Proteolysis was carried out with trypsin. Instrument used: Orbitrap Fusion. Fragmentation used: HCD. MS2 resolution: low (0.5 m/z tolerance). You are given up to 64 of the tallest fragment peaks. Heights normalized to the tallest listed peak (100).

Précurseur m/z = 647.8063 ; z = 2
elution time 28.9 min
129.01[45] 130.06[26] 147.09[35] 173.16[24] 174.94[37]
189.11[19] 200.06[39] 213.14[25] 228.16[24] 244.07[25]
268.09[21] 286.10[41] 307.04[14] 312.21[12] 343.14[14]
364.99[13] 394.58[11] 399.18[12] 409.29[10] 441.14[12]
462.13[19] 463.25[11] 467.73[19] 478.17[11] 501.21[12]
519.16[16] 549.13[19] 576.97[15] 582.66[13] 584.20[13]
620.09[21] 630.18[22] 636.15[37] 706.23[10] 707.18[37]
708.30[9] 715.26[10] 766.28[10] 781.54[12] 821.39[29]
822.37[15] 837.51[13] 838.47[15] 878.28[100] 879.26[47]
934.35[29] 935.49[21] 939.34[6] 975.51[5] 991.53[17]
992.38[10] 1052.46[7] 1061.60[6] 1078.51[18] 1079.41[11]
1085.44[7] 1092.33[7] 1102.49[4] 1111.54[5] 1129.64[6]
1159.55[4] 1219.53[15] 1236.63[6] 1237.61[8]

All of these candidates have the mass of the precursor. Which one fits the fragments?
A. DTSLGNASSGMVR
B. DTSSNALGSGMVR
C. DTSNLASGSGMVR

Option: A; peptide: DTSLGNASSGMVR.

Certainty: 99%
Fragment assignments:
174.94: y1+
462.13: y4+
549.13: y5+
636.15: y6+
707.18: y7+
821.39: y8+
878.28: y9+
1078.51: y11+
286.10: b3-H2O+
1102.49: b12-H2O+
189.11: a2+
1092.33: a12+
708.30: y7+ isotope
822.37: y8+ isotope
879.26: y9+ isotope
1079.41: y11+ isotope